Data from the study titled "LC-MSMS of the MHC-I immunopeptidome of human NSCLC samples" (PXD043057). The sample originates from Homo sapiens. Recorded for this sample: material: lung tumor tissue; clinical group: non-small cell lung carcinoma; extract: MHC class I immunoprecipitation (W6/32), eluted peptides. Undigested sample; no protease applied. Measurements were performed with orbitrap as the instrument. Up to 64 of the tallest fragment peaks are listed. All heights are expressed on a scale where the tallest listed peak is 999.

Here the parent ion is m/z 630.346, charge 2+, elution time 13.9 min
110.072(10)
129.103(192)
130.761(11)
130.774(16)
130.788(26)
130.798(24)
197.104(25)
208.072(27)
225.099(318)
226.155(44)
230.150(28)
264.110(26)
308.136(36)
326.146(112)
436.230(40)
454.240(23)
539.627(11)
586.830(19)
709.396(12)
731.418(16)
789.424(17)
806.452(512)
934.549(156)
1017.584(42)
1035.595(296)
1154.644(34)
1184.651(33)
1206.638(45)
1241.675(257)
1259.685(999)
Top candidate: SHTKPYVRSKG
How sure: confident
Molecular formula: C55H90N18O16; Explained intensity: 81%; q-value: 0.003; Protein match: Large ribosomal subunit protein eL18 (RPL18, Q07020); Position in protein: 161-171; Protein's organism: Homo sapiens; Precursor neutral mass: 1258.677 Da
Peak labels:
m/z 709.396: y6
m/z 806.452: y7 +P
m/z 934.549: y8 +K
m/z 1035.595: y9 +T
m/z 586.830: y10 2+ +H
m/z 225.099: b2 +SH
m/z 326.146: b3 +T
m/z 454.240: b4 +K
m/z 1184.651: b10
m/z 789.424: y7-NH3
m/z 1017.584: y9-H2O
m/z 1154.644: y10-H2O
m/z 308.136: b3-H2O
m/z 436.230: b4-H2O
m/z 197.104: a2
m/z 1259.685: precursor
m/z 226.155: int(KP)
m/z 230.150: int(TK)
m/z 731.418: int(PYVRSK)
m/z 110.072: imm(H)